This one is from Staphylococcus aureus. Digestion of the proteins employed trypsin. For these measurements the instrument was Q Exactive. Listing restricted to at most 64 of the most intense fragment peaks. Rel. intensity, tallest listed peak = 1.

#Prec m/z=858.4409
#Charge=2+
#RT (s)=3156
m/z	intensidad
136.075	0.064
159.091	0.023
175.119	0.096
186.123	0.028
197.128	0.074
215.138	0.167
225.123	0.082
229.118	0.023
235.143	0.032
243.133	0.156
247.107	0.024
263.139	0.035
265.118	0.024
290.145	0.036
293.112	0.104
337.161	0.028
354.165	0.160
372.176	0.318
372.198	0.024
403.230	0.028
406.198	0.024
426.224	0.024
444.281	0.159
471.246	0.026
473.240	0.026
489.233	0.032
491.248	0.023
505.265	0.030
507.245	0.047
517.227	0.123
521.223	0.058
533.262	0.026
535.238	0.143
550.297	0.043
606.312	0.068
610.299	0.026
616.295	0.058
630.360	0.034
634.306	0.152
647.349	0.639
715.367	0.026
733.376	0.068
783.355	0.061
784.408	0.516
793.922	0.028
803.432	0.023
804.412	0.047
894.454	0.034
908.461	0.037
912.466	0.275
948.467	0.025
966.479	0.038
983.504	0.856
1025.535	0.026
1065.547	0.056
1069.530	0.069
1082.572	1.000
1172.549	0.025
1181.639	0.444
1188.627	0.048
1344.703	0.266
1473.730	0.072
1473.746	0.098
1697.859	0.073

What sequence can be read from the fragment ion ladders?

Precursor (2+) at m/z 858.4409: neutral mass 1714.867 Da.

y series, C-terminal end first, starting from the mass of water plus a proton (19.018):
y1 175.119: +156.101 = R
y2 290.145: +115.026 = D
y3 403.230: +113.085 = L/I
y4 550.297: +147.067 = F
y5 647.349: +97.052 = P
y6 784.408: +137.059 = H
y7 912.466: +128.058 = Q
y8 983.504: +71.038 = A
y9 1082.572: +99.068 = V
y10 1181.639: +99.067 = V
y11 1344.703: +163.064 = Y
y12 1473.746: +129.043 = E
Between the last y ion and the whole peptide (MH+): 242.13 = possibly E + L/I, or K + N

b-ion ladder, read starting at the N-terminus, from a single proton (1.007):
b2 243.133: +242.126 = possibly E + L/I, or K + N
b3 372.176: +129.043 = E
b4 535.238: +163.062 = Y
b5 634.306: +99.068 = V
b6 733.376: +99.070 = V
b7 804.412: +71.036 = A
b9 1069.530: +265.118 = possibly H + Q

What the steps support is {242.126}EYVVAQHPFLDR; they leave the rest open. Mass does not tell L from I, so L stands for either.

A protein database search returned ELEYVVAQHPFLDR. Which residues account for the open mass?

242.126 = EL (calculated 242.127)
The peptide's calculated mass is 1714.868 Da.

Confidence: confident, 99%
Labelled peaks: 136.075: Y immonium; 175.119: y_1; 215.138: a_2; 225.123: b_2-H2O; 229.118: internal LD; 235.143: internal YV-CO; 243.133: b_2; 263.139: internal YV; 265.118: internal EY-CO; 290.145: y_2; 293.112: internal EY; 337.161: internal AQH; 354.165: b_3-H2O; 372.176: b_3; 403.230: y_3; 406.198: internal LEY; 473.240: internal PFLD; 491.248: internal EYVV; 505.265: internal LEYV; 507.245: a_4; 517.227: b_4-H2O; 535.238: b_4; 550.297: y_4; 606.312: a_5; 616.295: b_5-H2O; 634.306: b_5; 647.349: y_5; 715.367: b_6-H2O; 733.376: b_6; 784.408: y_6; 793.922: y_13(2+); 804.412: b_7; 894.454: y_7-H2O; 912.466: y_7; 966.479: y_8-NH3; 983.504: y_8; 1065.547: y_9-NH3; 1069.530: b_9; 1082.572: y_9; 1181.639: y_10; 1344.703: y_11; 1473.746: y_12